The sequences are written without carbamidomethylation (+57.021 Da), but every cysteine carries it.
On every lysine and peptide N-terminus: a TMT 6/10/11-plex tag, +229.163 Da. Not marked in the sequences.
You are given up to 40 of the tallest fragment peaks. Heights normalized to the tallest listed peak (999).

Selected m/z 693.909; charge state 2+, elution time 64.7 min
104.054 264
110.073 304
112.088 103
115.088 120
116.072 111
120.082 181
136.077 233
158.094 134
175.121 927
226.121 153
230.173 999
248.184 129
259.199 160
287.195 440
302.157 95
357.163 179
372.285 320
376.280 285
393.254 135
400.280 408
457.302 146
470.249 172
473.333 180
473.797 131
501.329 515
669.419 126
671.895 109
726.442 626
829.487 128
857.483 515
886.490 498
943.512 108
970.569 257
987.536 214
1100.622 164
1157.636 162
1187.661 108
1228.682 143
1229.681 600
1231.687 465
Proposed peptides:
#1 GLTPAGMLIER | 99%
Chemical formula: C58[13C]4H108N15[15N]O17S
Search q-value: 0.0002
Protein match: Laminin subunit beta-3 (Lamb3, Q61087)
Residues the ladder does not order: P4-A5, I9-E10
Peak identities:
104.054 imm(M)
112.088 imm(R-NH3)
158.094 y1-NH3
175.121 y1
226.121 int. PAG
230.173 cleaved tag
259.199 a1
287.195 b1
302.157 int. GML
357.163 int. PAGM
372.285 a2
400.280 b2
470.249 int. PAGML
473.333 a3
501.329 b3
669.419 b5
726.442 b6
829.487 a7
857.483 b7
886.490 y8
970.569 b8
987.536 y9
1100.622 y10

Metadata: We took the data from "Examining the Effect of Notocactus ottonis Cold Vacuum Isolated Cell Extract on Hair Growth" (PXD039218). Conditions of this sample: organism: Mus musculus; material: skin; treatment: vehicle (propylene glycol, ethanol, water); time: 1 week; fraction: 4. Proteins were proteolysed with trypsin. Instrument = Q Exactive; fragmentation = HCD.